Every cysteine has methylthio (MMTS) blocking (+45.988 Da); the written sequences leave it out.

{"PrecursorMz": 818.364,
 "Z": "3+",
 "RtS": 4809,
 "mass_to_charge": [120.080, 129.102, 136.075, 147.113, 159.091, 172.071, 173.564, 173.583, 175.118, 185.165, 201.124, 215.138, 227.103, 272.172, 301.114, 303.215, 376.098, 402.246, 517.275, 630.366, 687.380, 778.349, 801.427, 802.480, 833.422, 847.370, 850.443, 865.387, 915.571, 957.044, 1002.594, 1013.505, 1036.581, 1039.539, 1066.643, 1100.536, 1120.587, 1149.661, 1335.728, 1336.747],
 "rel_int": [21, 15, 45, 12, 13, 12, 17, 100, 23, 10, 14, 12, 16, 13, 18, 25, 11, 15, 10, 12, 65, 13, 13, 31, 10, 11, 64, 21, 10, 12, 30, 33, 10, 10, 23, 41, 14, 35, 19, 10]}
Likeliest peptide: IM(+15.99)EAM(+15.99)VASPECLSYYGLDNIR - 0.99
Molecular formula: C104H165N25O35S4 | Calculated mass: 2452.0783 Da | Bond coverage: 10 of 20
Peak annotations: 136.075: immonium Y | 175.118: y1 | 201.124: internal-LS | 227.103: internal-PE | 376.098: internal-PEC | 402.246: y3 | 517.275: y4 | 630.366: y5 | 687.380: y6 | 778.349: b7 | 833.422: y7-NH3 | 847.370: b8-H2O | 850.443: y7 | 865.387: b8 | 1013.505: y8 | 1100.536: y9

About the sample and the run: Taxonomy: Mus musculus. The sample: material: lacrimal gland; strain: BALB/c; health: healthy control; time: 38 weeks of age; extract: urea lysate, S-Trap tryptic digest. The digesting enzyme was trypsin. Instrument: Orbitrap Fusion ETD; fragmentation: HCD.